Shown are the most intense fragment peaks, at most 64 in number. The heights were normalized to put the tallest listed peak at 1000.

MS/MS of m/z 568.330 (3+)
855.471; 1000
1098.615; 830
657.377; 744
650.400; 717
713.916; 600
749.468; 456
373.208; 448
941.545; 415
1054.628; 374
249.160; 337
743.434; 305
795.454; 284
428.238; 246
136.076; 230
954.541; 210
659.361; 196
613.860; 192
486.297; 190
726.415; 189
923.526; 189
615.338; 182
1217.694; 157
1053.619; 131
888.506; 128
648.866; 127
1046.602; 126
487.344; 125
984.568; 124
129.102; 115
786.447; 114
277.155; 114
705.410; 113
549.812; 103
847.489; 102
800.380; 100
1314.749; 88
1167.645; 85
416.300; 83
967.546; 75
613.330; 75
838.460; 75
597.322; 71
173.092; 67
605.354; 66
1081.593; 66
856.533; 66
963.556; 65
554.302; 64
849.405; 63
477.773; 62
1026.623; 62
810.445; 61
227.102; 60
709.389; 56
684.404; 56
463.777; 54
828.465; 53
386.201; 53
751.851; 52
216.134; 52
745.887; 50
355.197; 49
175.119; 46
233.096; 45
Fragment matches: 129.10 y1-H2O, 136.08 immonium Y, 216.13 SK internal, 227.10 PE internal, 249.16 a2, 277.16 b2, 355.20 y3-H2O, 373.21 y3, 486.30 y4, 549.81 y9++, 597.32 y5-H2O, 613.86 y10++, 615.34 y5, 648.87 y11-NH3++, 657.38 y11++, 705.41 b12-H2O++, 713.92 y12++, 726.42 y6-NH3, 743.43 y6, 786.45 y13-H2O++, 795.45 y13++, 967.55 y8-NH3, 984.57 y8, 1081.59 y9-NH3, 1098.62 y9, 1217.69 b10
Proposed peptide: LYLSKNQLKELPEK (confidence 99%)
Calculated monoisotopic mass: 1701.9665 Da
Intensity explained: 50%
Bond coverage: 10 of 13
Protein match: Decorin (Dcn, P28654)
Observed mass: 1701.968 Da

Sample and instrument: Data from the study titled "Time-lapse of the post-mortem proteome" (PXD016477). The sample analysed here came from Mus musculus. This study follows the proteome of the mouse mandible (dentary) through post-mortem time to see which cellular pathways persist or change after death. Dentaries from adult male mice kept at 21 °C after death were collected at 1, 3, 6, 24, 96, 168 and 720 h post-mortem, with three or four dentaries per time point, and compared by label-free spectral counting. Digestion: trypsin. MS/MS acquired on Q Exactive.